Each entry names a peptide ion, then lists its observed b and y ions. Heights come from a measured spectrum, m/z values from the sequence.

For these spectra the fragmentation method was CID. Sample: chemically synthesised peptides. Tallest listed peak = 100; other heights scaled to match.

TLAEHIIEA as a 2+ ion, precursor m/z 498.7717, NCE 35
  peak 215.14 / 13 <b2+>
  peak 219.10 / 12 <y2+>
  peak 286.18 / 1 <b3+>
  peak 332.18 / 3 <y3+>
  peak 389.73 / 5 <b7++>
  peak 445.27 / 25 <y4+>
  peak 448.25 / 2 <y8++>
  peak 454.25 / 100 <b8++>
  peak 552.28 / 1 <b5+>
  peak 665.36 / 7 <b6+>
  peak 711.37 / 3 <y6+>
  peak 778.45 / 61 <b7+>
  peak 782.40 / 35 <y7+>
  peak 907.49 / 9 <b8+>

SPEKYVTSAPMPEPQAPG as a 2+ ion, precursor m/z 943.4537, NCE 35
  peak 442.23 / 3 <b4+>
  peak 469.24 / 24 <y5+>
  peak 598.28 / 1 <y6+>
  peak 605.29 / 4 <b5+>
  peak 695.34 / 45 <y7+>
  peak 704.36 / 27 <b6+>
  peak 709.34 / 2 <b13++>
  peak 757.86 / 2 <b14++>
  peak 786.89 / 2 <y15++>
  peak 805.41 / 26 <b7+>
  peak 821.89 / 10 <b15++>
  peak 826.38 / 6 <y8+>
  peak 851.41 / 4 <y16++>
  peak 857.41 / 53 <b16++>
  peak 892.44 / 53 <b8+>
  peak 899.94 / 3 <y17++>
  peak 905.94 / 4 <b17++>
  peak 923.43 / 100 <y9+>
  peak 963.48 / 83 <b9+>
  peak 994.47 / 60 <y10+>
  peak 1060.53 / 4 <b10+>
  peak 1081.50 / 23 <y11+>
  peak 1182.55 / 22 <y12+>
  peak 1191.57 / 56 <b11+>
  peak 1281.61 / 3 <y13+>
  peak 1417.67 / 30 <b13+>
  peak 1444.68 / 3 <y14+>
  peak 1642.78 / 4 <b15+>
  peak 1713.82 / 8 <b16+>

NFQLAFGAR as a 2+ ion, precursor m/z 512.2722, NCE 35
  peak 175.12 / 5 <y1+>
  peak 246.16 / 3 <y2+>
  peak 262.12 / 24 <b2+>
  peak 303.18 / 31 <y3+>
  peak 381.72 / 12 <y7++>
  peak 390.18 / 32 <b3+>
  peak 450.25 / 50 <y4+>
  peak 455.25 / 26 <y8++>
  peak 503.26 / 71 <b4+>
  peak 521.28 / 56 <y5+>
  peak 574.30 / 30 <b5+>
  peak 634.37 / 62 <y6+>
  peak 721.37 / 17 <b6+>
  peak 762.43 / 100 <y7+>
  peak 778.39 / 3 <b7+>
  peak 849.43 / 6 <b8+>
  peak 909.49 / 1 <y8+>

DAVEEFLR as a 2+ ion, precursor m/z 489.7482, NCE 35
  peak 175.12 / 42 <y1+>
  peak 187.07 / 25 <b2+>
  peak 286.14 / 30 <b3+>
  peak 288.20 / 72 <y2+>
  peak 347.18 / 1 <y5++>
  peak 396.72 / 50 <y6++>
  peak 415.18 / 13 <b4+>
  peak 432.23 / 5 <y7++>
  peak 435.27 / 18 <y3+>
  peak 544.22 / 9 <b5+>
  peak 564.31 / 31 <y4+>
  peak 691.29 / 21 <b6+>
  peak 693.36 / 100 <y5+>
  peak 792.43 / 32 <y6+>
  peak 804.38 / 24 <b7+>

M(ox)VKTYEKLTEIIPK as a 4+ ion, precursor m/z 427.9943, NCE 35
  peak 235.67 / 2 <y4++>
  peak 244.17 / 11 <y2+>
  peak 350.72 / 1 <y6++>
  peak 357.25 / 8 <y3+>
  peak 411.91 / 100 <y10+++>
  peak 413.88 / 6 <b10+++>
  peak 470.33 / 5 <y4+>
  peak 471.31 / 2 <y8++>
  peak 488.29 / 4 <y12+++>
  peak 489.27 / 2 <b12+++>
  peak 521.31 / 3 <y13+++>
  peak 535.83 / 5 <y9++>
  peak 555.80 / 2 <b9++>
  peak 599.38 / 1 <y5+>
  peak 620.32 / 11 <b10++>
  peak 667.88 / 4 <y11++>
  peak 676.86 / 24 <b11++>

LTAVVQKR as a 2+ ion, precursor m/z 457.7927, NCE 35
  peak 175.12 / 7 <y1+>
  peak 215.14 / 15 <b2+>
  peak 265.67 / 6 <y4++>
  peak 286.18 / 5 <b3+>
  peak 303.21 / 6 <y2+>
  peak 315.21 / 13 <y5++>
  peak 350.73 / 100 <y6++>
  peak 385.24 / 11 <b4+>
  peak 401.25 / 70 <y7++>
  peak 431.27 / 31 <y3+>
  peak 484.31 / 3 <b5+>
  peak 530.34 / 69 <y4+>
  peak 612.37 / 2 <b6+>
  peak 629.41 / 32 <y5+>
  peak 700.45 / 67 <y6+>
  peak 740.47 / 1 <b7+>
  peak 801.49 / 5 <y7+>